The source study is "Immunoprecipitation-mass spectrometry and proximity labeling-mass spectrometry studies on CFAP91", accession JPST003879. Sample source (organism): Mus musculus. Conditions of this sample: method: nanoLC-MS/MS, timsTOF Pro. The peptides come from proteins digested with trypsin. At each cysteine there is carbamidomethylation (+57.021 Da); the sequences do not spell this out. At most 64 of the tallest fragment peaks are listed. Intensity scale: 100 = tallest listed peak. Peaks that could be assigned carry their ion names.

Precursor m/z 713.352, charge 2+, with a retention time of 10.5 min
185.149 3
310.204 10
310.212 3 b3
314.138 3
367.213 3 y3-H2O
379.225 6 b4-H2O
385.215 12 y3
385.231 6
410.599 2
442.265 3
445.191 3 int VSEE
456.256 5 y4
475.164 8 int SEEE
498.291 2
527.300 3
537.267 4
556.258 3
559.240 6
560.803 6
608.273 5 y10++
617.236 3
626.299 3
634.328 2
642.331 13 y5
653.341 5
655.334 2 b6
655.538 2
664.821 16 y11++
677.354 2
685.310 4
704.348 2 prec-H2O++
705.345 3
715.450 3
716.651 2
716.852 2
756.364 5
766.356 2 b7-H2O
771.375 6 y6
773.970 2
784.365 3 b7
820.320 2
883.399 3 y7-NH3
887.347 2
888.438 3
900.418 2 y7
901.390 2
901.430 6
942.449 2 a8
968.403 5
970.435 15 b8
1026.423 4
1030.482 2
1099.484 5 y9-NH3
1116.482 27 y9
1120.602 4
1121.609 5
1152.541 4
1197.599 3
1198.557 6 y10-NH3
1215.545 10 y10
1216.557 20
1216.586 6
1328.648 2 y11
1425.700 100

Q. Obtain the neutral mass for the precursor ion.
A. Applying (m/z − 1.00728) × 2 yields 1424.689 Da.

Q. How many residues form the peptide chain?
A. A total of 12 residues.

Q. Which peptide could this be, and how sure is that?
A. PIVSEEEWAHTK (confidence 99%)

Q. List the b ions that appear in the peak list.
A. b3, b6, b7 and b8.

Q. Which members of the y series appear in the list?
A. y3, y4, y5, y6, y7, y9, y10 and y11.

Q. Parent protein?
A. Carnitine O-acetyltransferase (Crat, P47934), residues 56 to 67.